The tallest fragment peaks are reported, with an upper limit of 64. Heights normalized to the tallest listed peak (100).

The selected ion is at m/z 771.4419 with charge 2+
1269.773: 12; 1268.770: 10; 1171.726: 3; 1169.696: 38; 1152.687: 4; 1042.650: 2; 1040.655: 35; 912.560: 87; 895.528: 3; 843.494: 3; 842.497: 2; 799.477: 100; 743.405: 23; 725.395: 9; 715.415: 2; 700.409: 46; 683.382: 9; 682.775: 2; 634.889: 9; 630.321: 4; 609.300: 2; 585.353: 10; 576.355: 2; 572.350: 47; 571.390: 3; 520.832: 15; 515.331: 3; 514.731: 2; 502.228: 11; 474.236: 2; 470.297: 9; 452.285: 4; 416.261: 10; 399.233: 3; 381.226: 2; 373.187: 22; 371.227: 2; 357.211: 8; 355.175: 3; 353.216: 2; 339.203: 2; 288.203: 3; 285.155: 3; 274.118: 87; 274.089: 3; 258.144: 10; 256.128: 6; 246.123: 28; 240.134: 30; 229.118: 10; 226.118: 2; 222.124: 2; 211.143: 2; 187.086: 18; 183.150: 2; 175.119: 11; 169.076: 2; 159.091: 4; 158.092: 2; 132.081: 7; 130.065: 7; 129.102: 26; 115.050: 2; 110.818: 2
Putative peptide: SWVEKIVQGVQLR [firm]
Mods: none | Formula: C70H116N20O19 | Theoretical neutral mass: 1540.8726 Da | Backbone bonds with an ion: 11 of 12 | Protein match: Brain-specific serine protease 4 (PRSS22, Q9GZN4) | Residues: 283-295 | Species: Homo sapiens | Precursor neutral mass: 1540.869 Da | Stretches of unproven order: S1-W2
What each peak is:
1269.773: 12 <y(11)+ isotope>; 1268.770: 10 <y(11)+>; 1171.726: 3 <unknown>; 1169.696: 38 <y(10)+>; 1152.687: 4 <unknown>; 1042.650: 2 <unknown>; 1040.655: 35 <y(9)+>; 912.560: 87 <y(8)+>; 895.528: 3 <y(8)-NH3+>; 843.494: 3 <unknown>; 842.497: 2 <unknown>; 799.477: 100 <y(7)+>; 743.405: 23 <b(6)+>; 725.395: 9 <b(6)-H2O+>; 715.415: 2 <a(6)+>; 700.409: 46 <y(6)+>; 683.382: 9 <y(6)-NH3+>; 682.775: 2 <unknown>; 634.889: 9 <y(11)++>; 630.321: 4 <b(5)+>; 609.300: 2 <unknown>; 585.353: 10 <y(10)++>; 576.355: 2 <unknown>; 572.350: 47 <y(5)+>; 571.390: 3 <unknown>; 520.832: 15 <y(9)++>; 515.331: 3 <y(4)+>; 514.731: 2 <unknown>; 502.228: 11 <b(4)+>; 474.236: 2 <a(4)+>; 470.297: 9 <internal VEKI>; 452.285: 4 <unknown>; 416.261: 10 <y(3)+>; 399.233: 3 <y(3)-NH3+>; 381.226: 2 <unknown>; 373.187: 22 <b(3)+>; 371.227: 2 <internal EKI>; 357.211: 8 <internal VEK>; 355.175: 3 <b(3)-H2O+>; 353.216: 2 <internal EKI-H2O>; 339.203: 2 <internal VEK-H2O>; 288.203: 3 <y(2)+>; 285.155: 3 <internal VQG>; 274.118: 87 <b(2)+>; 274.089: 3 <unknown>; 258.144: 10 <internal EK>; 256.128: 6 <unknown>; 246.123: 28 <a(2)+>; 240.134: 30 <internal EK-H2O>; 229.118: 10 <internal VE>; 226.118: 2 <unknown>; 222.124: 2 <unknown>; 211.143: 2 <unknown>; 187.086: 18 <unknown>; 183.150: 2 <unknown>; 175.119: 11 <y(1)+>; 169.076: 2 <unknown>; 159.091: 4 <Imm-W>; 158.092: 2 <y(1)-NH3+>; 132.081: 7 <unknown>; 130.065: 7 <unknown>; 129.102: 26 <unknown>; 115.050: 2 <unknown>; 110.818: 2 <unknown>

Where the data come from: Species: Homo sapiens. Protease for the digest: trypsin. Peptide fragmentation: HCD.